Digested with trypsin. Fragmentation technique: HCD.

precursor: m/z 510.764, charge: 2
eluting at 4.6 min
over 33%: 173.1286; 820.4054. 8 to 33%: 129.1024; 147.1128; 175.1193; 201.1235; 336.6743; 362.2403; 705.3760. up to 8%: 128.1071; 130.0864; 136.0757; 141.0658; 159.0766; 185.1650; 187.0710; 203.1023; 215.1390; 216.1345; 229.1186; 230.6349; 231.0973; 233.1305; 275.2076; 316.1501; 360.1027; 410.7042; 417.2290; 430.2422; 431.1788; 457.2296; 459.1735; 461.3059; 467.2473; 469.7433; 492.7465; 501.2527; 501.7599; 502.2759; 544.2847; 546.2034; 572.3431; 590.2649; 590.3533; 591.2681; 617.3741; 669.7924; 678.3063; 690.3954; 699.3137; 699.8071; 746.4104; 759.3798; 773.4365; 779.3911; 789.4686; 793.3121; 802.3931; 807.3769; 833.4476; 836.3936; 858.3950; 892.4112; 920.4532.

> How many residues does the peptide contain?
Residue count: 9.

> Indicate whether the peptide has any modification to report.
No, nothing to report.

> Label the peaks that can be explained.
147.1128 = y1 | 275.2076 = y2 | 362.2403 = y3 | 461.3059 = y4 | 590.3533 = y5 | 705.3760 = y6 | 820.4054 = y7 | 410.7042 = y7²⁺ | 467.2473 = y8²⁺ | 201.1235 = b2 | 316.1501 = b3 | 431.1788 = b4 | 129.1024 = y1-H2O | 130.0864 = y1-NH3 | 572.3431 = y5-H2O | 802.3931 = y7-H2O | 173.1286 = a2 | 501.7599 = parent-H2O²⁺ | 216.1345 = int. SK | 229.1186 = int. ID | 360.1027 = int. DDE | 459.1735 = int. DDEV

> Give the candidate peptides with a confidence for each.
SIDDEVSKK
How sure: 0.99

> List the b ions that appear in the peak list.
b2, b3 and b4.

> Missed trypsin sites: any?
1 altogether: after K8.